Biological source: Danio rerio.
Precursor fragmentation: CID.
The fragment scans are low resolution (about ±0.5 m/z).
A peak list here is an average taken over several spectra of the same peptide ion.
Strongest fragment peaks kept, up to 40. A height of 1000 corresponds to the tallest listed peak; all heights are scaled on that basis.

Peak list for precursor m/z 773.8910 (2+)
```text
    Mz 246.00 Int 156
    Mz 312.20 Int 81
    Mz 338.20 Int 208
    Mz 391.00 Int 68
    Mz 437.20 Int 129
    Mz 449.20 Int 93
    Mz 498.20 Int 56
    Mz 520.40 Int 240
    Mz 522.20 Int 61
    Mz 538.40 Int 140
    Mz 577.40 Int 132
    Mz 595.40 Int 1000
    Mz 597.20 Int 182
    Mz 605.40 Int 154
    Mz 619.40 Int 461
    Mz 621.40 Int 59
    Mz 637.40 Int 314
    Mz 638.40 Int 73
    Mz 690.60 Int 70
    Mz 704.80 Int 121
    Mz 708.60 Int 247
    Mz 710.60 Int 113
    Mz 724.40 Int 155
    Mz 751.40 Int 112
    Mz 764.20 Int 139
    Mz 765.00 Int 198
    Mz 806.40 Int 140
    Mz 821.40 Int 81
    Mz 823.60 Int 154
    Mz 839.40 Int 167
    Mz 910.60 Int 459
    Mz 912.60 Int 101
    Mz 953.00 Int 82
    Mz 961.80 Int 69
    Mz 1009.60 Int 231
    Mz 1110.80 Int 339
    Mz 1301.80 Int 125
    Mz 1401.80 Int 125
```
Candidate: Q[Gln->pyro-Glu]PEVTVSDIPHDVK
Estimated probability: 0.99
Monoisotopic mass: 1545.7675 Da
Explained intensity: 79%
Bond coverage: 9 of 13
From protein: Secretogranin-2b (scg2b, A0JMK6)
Annotated peaks:
- 246.00: y2
- 498.20: y4
- 595.40: y5
- 708.60: y6
- 823.60: y7
- 910.60: y8
- 1009.60: y9
- 1110.80: y10
- 605.40: y11^2+
- 338.20: b3
- 437.20: b4
- 538.40: b5
- 637.40: b6
- 724.40: b7
- 839.40: b8
- 1301.80: b12
- 577.40: y5-H2O
- 690.60: y6-H2O
- 806.40: y7-NH3
- 520.40: b5-H2O
- 619.40: b6-H2O
- 821.40: b8-H2O
- 765.00: parent-H2O^2+
- 638.40: b6 M+1